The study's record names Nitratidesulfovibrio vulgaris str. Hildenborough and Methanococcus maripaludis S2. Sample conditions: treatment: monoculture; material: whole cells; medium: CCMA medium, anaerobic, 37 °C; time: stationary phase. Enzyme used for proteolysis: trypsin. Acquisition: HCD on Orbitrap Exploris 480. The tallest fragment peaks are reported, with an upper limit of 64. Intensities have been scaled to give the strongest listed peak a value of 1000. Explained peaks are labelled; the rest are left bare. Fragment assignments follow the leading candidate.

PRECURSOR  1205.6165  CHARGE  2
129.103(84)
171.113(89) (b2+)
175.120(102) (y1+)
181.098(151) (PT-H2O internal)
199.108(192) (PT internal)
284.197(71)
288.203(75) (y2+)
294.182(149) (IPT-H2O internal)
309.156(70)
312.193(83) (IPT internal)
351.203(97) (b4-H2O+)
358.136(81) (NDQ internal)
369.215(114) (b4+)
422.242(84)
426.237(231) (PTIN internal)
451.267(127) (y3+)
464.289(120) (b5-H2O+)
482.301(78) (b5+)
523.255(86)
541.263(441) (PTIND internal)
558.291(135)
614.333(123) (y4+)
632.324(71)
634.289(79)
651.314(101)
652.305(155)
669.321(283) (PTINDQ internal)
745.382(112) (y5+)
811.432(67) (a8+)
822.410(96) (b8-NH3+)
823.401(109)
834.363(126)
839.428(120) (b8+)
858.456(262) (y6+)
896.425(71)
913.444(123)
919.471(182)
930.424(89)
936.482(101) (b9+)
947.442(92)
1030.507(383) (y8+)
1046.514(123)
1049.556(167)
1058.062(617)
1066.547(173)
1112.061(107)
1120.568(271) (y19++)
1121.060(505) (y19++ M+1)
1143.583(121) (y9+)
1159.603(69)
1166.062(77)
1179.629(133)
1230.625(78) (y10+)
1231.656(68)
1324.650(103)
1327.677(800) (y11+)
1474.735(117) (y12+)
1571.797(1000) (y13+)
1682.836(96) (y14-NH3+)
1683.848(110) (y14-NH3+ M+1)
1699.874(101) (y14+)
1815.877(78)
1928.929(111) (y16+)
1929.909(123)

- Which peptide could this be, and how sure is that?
  GIPTINDQPFPSIGDLMYYLR (firm)

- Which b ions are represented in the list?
  b2, b4, b5, b8 and b9.

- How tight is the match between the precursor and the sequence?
  Since the calculated m/z is 1205.6092, the error works out to +6.0 ppm.

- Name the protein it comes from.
  Type A flavoprotein (MMP1134, Q6LY57, Methanococcus maripaludis), residues 315 to 335 (shared; other genes: 1).

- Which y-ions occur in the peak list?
  y1, y2, y3, y4, y5, y6, y8, y9, y10, y11, y12, y13, y14, y16 and y19.